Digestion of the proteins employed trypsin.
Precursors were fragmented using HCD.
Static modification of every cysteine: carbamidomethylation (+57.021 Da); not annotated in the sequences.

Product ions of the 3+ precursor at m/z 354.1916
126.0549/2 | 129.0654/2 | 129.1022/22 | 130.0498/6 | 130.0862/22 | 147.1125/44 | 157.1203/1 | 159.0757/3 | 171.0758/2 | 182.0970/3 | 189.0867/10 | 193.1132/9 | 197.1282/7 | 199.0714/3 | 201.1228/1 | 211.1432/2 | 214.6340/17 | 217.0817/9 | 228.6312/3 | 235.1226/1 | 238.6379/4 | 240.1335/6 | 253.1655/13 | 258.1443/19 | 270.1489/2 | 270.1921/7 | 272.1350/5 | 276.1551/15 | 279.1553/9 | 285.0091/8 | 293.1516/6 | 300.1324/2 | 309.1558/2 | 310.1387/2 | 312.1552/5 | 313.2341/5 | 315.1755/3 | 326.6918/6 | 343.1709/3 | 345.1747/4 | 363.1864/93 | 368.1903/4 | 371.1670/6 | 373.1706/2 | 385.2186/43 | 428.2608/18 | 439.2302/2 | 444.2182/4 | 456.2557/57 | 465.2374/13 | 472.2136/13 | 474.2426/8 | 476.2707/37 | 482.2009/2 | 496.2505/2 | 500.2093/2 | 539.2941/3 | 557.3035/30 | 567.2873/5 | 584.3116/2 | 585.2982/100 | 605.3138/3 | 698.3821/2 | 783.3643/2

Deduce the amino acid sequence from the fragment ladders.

Taking the precursor at m/z 354.1916 with its charge of 3+, we get a neutral mass of 1059.553 Da.

y ions: C-terminus first, starting mass water plus a proton (19.018):
y1 147.1125: +128.0947 = K
y2 276.1551: +129.0426 = E
y3 363.1864: +87.0313 = S
y4 476.2707: +113.0843 = L/I
y5 605.3138: +129.0431 = E
Gap from the last y ion to MH+: 455.25 = a gap of unknown composition

Stepping through the b ions from the N-terminus, beginning from a proton (1.007):
b2 270.1921: +269.1848 = a gap consistent with L/I + R
b3 385.2186: +115.0265 = D
b4 456.2557: +71.0371 = A
b5 585.2982: +129.0425 = E
b6 698.3821: +113.0839 = L/I
What remains between the final b ion and the whole peptide (MH+, less water)? 344.17 = a gap of unknown composition

Putting the steps together: <gap 269.1848>DAELSEK. This is not a full sequence. I and L are not distinguished.

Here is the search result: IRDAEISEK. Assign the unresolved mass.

269.1848 Da is IR, whose residues add up to 269.185.
Its calculated mass is 1059.556 Da, and the precursor gives 1059.553.

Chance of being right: 99%
What each peak is:
147.11,y1
276.16,y2
363.19,y3
182.10,y3++
476.27,y4
238.64,y4++
605.31,y5
474.24,y8++
270.19,b2
385.22,b3
193.11,b3++
456.26,b4
228.63,b4++
585.30,b5
293.15,b5++
698.38,b6
129.10,y1-H2O
130.09,y1-NH3
258.14,y2-H2O
345.17,y3-H2O
465.24,y8-H2O++
253.17,b2-NH3
368.19,b3-NH3
439.23,b4-NH3
567.29,b5-H2O
428.26,a4
557.30,a5
189.09,int SE-CO
199.07,int SE-H2O
201.12,int IS
217.08,int SE
272.14,int RD
343.17,int RDA
472.21,int RDAE